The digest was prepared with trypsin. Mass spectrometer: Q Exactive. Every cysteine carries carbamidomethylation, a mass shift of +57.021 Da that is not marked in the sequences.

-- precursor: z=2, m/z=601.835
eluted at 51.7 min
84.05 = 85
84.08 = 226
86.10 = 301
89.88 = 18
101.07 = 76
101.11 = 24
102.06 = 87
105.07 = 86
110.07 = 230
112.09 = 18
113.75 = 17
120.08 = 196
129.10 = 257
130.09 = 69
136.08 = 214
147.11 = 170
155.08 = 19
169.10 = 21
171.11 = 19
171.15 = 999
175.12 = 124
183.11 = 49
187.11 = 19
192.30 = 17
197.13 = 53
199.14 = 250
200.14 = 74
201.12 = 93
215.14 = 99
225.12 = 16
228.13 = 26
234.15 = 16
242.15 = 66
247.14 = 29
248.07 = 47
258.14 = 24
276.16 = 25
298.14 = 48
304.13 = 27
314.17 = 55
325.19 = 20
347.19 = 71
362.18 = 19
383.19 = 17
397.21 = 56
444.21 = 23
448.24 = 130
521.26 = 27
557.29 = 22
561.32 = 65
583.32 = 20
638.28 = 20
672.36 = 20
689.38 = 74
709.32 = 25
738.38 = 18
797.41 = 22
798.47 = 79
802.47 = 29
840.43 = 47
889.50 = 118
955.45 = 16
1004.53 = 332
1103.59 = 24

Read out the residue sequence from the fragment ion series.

The precursor appears at m/z 601.835 with charge 2+; its neutral mass is 1201.655 Da.

Stepping through the y ions from the C-terminus, beginning from water plus a proton (19.018):
y1 147.11: +128.09 = K
y2 276.16: +129.05 = E
y3 347.19: +71.03 = A
y4 448.24: +101.05 = T
y5 561.32: +113.08 = L/I
y6 689.38: +128.06 = Q
y7 802.47: +113.09 = L/I
y8 889.50: +87.03 = S
y9 1004.53: +115.03 = D
y10 1103.59: +99.06 = V
What is left from the last y ion to MH+: 99.07 = V

The b ladder begins at 1.007 (a proton) and is read from the N-terminus:
b2 199.14: +198.13 = perhaps V + V
b3 314.17: +115.03 = D

VVDSLQLTAEK is the matched peptide, and its calculated mass is 1201.655 Da. The steps do not tell L from I, so the letters chosen there are not shown by the ladders.

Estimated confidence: 0.99
Annotation: 171.15: a(2), 1004.53: y(9), 86.10: immonium L/I, 129.10: y(1)-H2O, 199.14: b(2), 84.08: immonium K-NH3, 147.11: y(1), 448.24: y(4), 889.50: y(8), 215.14: int LT, 201.12: int SL, 102.06: immonium E, 84.05: immonium E-H2O, 101.07: immonium Q, 689.38: y(6), 347.19: y(3), 130.09: y(1)-NH3, 242.15: int LQ, 561.32: y(5), 314.17: b(3), 197.13: int LT-H2O, 183.11: int SL-H2O, 802.47: y(7), 276.16: y(2), 101.11: immonium K, 1103.59: y(10), 258.14: y(2)-H2O, 444.21: int DSLQ, 672.36: y(6)-NH3, 383.19: b(4)-H2O